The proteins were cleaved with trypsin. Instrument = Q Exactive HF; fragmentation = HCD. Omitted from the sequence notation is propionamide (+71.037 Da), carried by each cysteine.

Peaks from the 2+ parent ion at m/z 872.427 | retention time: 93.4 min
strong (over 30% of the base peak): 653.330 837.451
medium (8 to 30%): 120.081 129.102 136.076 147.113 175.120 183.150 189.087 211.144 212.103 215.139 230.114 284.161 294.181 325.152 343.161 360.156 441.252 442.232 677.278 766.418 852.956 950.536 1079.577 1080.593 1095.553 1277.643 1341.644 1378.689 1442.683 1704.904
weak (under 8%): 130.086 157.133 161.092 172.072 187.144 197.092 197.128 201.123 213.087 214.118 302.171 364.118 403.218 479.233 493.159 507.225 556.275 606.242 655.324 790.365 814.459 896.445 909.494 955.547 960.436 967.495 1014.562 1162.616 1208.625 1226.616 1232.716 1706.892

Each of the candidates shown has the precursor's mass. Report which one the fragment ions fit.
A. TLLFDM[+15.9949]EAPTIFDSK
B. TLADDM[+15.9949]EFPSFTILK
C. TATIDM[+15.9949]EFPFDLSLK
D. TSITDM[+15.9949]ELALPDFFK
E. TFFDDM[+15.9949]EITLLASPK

TSITDM[+15.9949]ELALPDFFK (D). Matching the b and y ions to the spectrum gives 2 for A, 2 for B, 2 for C, 15 for D and 1 for E.

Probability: 99%
Assigned peaks: y_5 (653.330) | y_7 (837.451) | y_6 (766.418) | F immonium (120.081) | y_8 (950.536) | y_1-18 (129.102) | b_3-18 (284.161) | y_9 (1079.577) | y_3 (441.252) | y_2 (294.181) | b_2 (189.087) | y_12 (1442.683) | int(LP) (211.144) | y_12-64 (1378.689) | y_11 (1341.644) | int(PDF) (360.156) | y_1 (147.113) | y_11-64 (1277.643) | int(LP-28) (183.150) | int(IT) (215.139) | int(PD) (213.087) | b_4 (403.218) | y_10 (1226.616) | y_1-17 (130.086) | y_10-64 (1162.616) | b_3 (302.171) | int(TDM[+15.9949]E) (493.159) | int(SI) (201.123) | y_4 (556.275) | int(PDFF) (507.225) | a_2 (161.092) | b_9-18 (960.436) | int(IT-18) (197.128) | int(IT-28) (187.144) | int(TDM[+15.9949]) (364.118)